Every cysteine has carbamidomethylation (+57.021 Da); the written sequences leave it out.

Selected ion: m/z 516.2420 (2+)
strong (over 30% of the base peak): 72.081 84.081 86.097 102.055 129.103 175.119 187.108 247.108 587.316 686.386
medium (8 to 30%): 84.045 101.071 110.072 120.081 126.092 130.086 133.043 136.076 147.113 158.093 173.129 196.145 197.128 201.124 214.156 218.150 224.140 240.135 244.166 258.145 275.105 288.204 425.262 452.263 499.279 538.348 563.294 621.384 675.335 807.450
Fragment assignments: immonium E-H2O at 84.045, immonium L/I at 86.097, immonium E at 102.055, immonium H at 110.072, a1 at 133.043, y1-NH3 at 158.093, y1 at 175.119, y2 at 288.204, y3 at 425.262, y4 at 538.348, y5-CH4SO at 621.384, y7-CH4SO at 807.450
Rank 1: CGEM[Oxidation]LHIR (very strong)
Molecular formula: C41H70N14O13S2
Matched intensity: 36%
Protein match: Aquaporin-3 (AQP3, Q92482)
Residues: 11-18
Protein's organism: Homo sapiens
Observed mass: 1030.469 Da

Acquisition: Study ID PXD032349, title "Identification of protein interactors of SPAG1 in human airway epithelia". The sample was sourced from Homo sapiens. For digestion, trypsin was used. The measurements used Q Exactive HF as the mass spectrometer and HCD for fragmentation.